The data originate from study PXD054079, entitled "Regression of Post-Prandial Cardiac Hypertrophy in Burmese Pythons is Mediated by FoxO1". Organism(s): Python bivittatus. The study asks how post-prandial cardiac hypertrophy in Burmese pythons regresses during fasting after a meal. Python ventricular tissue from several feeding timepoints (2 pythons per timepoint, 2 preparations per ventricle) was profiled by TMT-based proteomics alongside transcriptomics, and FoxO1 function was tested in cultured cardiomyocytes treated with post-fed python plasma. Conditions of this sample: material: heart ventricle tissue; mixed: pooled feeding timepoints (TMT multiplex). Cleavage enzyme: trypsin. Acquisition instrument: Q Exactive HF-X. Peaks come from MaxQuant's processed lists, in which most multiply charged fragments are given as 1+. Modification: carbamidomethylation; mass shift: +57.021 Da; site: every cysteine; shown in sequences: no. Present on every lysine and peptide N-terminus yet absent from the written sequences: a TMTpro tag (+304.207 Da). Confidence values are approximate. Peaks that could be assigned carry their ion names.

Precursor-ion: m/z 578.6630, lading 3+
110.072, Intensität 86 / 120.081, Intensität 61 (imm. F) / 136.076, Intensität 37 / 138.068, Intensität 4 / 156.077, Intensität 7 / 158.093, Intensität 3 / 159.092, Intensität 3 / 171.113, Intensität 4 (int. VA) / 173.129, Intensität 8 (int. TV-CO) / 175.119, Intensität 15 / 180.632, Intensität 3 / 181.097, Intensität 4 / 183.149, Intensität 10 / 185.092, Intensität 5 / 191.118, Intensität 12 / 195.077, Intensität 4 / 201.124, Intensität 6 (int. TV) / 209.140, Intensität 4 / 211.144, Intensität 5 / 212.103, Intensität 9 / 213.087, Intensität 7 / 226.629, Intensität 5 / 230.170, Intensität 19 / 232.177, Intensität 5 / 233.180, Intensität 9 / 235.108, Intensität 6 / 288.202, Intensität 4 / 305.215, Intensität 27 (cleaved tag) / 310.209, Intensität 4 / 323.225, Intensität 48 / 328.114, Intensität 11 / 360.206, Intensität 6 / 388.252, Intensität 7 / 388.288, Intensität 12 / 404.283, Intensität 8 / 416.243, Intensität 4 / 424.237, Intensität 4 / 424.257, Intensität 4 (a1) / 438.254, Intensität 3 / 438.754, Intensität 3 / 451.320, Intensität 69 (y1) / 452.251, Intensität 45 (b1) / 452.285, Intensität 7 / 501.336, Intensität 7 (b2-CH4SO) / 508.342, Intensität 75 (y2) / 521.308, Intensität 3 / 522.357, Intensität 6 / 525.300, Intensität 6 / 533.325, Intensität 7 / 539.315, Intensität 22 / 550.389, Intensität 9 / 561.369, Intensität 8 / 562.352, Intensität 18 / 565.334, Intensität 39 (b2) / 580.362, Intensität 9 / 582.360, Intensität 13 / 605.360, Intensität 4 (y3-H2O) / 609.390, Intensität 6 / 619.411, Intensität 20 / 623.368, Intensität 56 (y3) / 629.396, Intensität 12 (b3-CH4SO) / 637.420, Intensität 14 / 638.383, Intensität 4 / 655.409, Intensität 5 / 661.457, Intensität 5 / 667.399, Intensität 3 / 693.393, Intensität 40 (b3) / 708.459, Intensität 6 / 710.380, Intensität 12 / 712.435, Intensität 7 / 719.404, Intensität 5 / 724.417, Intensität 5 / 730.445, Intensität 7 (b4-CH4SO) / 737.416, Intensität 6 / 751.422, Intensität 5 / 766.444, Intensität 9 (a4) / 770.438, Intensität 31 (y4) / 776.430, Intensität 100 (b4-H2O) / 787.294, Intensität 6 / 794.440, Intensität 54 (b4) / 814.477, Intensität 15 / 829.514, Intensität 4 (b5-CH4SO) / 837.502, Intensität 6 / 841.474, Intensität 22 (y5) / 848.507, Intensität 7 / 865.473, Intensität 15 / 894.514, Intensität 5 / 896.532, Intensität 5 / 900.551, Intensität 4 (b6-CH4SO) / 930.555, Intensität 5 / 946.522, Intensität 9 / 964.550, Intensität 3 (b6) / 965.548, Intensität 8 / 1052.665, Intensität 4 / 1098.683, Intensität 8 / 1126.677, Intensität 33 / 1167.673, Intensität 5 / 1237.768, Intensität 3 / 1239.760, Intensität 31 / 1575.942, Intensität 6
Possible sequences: {"M(+15.99)LQTVAFDGK": "99%"}
Mods: oxidation on M1
Theoretical neutral mass: 1732.9679 Da
Precursor mass error: -0.4 ppm
Share of listed intensity explained: 48%
Bonds covered: 9 of 9
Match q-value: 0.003
Protein match: Myosin heavy chain, cardiac muscle isoform isoform X3 (LOC103050634, A0A9F2QWV4)
Residues: 112-121
Peptide ends: one end was not made by the enzyme